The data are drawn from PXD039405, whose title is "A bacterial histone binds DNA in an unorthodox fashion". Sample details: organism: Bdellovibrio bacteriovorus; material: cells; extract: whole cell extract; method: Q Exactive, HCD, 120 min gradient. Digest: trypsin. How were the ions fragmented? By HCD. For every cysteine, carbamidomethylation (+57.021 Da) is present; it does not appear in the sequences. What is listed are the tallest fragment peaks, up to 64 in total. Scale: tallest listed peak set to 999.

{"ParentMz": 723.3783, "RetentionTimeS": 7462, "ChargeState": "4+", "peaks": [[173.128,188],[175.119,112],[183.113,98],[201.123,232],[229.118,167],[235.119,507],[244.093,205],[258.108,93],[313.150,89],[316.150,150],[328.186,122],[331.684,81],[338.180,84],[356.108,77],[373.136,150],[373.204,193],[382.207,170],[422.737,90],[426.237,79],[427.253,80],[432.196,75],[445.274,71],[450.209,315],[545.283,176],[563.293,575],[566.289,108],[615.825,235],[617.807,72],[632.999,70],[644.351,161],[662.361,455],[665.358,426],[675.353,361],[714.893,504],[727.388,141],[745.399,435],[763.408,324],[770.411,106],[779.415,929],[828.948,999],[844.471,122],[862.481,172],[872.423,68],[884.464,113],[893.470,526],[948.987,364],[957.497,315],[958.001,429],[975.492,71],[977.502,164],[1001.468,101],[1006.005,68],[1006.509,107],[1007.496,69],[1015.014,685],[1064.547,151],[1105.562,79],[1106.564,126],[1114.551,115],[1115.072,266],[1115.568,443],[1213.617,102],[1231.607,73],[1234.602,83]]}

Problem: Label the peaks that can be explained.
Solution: 173.128 = int. VT-CO; 175.119 = y1; 183.113 = int. VT-H2O; 201.123 = int. VT; 229.118 = int. EV; 235.119 = b2; 244.093 = int. DQ; 258.108 = int. QE; 313.150 = int. PSQ; 316.150 = int. TVD; 328.186 = int. VEV; 331.684 = b6^2; 338.180 = y5^2; 373.136 = int. DQE; 373.204 = b7-H2O^2; 382.207 = b7^2; 422.737 = b8-H2O^2; 426.237 = int. PSQI; 427.253 = y3-H2O; 432.196 = b4-H2O; 450.209 = b4; 545.283 = b5-H2O; 563.293 = b5; 566.289 = y9^2; 615.825 = y10^2; 617.807 = b11^2; 644.351 = b6-H2O; 662.361 = b6; 665.358 = y11^2; 675.353 = y5; 714.893 = y12^2; 745.399 = b7-H2O; 763.408 = b7; 770.411 = y13-H2O^2; 779.415 = y13^2; 828.948 = y14^2; 844.471 = b8-H2O; 862.481 = b8; 872.423 = y7-NH3; 884.464 = y15-H2O^2; 893.470 = y15^2; 948.987 = y16-NH3^2; 957.497 = y16^2; 958.001 = y16^2 M+1; 977.502 = b9; 1001.468 = y8-NH3; 1006.005 = y17-H2O^2; 1006.509 = y17-H2O^2 M+1; 1015.014 = y17^2; 1064.547 = y18^2; 1105.562 = b10; 1106.564 = y19-NH3^2; 1114.551 = y9-NH3; 1115.072 = y19^2; 1115.568 = y19^2 M+1; 1213.617 = y10-NH3; 1234.602 = b11

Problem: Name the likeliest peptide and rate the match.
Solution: HPSQIVTVDQEVEVVVLEVDTENRR
Reliability: very strong, 99%
Also possible: none

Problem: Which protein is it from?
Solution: Small ribosomal subunit protein bS1 (AZI86_17715, A0A150WFZ1, Bdellovibrio bacteriovorus), residues 328 to 352 (not unique: other genes encoding it, 1).

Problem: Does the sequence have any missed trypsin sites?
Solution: Total missed: 1 (after R24).

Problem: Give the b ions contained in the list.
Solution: b2, b4, b5, b6, b7, b8, b9, b10 and b11.